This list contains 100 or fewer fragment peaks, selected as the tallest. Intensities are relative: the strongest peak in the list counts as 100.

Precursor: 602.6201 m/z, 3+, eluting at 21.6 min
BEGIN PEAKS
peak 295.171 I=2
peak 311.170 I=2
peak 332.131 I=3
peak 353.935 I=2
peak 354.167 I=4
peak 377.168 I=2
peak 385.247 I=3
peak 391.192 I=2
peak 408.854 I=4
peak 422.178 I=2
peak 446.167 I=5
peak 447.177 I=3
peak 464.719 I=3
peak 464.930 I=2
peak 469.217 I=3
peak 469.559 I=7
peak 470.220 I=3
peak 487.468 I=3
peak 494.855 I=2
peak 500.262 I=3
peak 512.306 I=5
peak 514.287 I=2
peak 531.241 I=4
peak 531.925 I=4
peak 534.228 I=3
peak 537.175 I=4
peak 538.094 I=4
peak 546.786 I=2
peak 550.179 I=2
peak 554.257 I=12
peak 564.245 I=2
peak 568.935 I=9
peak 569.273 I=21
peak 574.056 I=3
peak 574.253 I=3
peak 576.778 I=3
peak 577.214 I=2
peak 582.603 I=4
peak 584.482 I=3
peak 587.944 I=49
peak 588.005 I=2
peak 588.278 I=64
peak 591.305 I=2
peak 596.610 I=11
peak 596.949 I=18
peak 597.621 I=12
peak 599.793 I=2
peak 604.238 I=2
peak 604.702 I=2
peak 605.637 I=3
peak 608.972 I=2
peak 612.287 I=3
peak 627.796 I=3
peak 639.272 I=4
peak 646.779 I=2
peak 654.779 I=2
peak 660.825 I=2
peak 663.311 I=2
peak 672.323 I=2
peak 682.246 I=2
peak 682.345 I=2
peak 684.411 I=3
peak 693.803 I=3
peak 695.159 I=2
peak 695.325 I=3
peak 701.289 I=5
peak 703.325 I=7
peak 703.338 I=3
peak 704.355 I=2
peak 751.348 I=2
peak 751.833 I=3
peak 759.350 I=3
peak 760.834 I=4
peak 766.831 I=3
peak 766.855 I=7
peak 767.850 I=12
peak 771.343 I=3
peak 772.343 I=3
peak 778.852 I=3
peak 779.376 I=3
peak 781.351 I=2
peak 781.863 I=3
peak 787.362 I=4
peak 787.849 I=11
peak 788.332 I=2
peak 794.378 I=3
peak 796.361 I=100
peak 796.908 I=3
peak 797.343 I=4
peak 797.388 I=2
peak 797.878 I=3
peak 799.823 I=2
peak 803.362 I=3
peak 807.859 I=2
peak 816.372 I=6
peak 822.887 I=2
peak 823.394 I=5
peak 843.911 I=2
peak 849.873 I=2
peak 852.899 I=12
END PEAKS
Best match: no reliable match
Measured neutral mass: 1804.838 Da

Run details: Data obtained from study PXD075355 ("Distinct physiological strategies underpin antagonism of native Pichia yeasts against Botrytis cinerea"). The study's record names Pichia kudriavzevii and Pichia kluyveri. The protease here was trypsin. The peptides were measured on timsTOF Pro.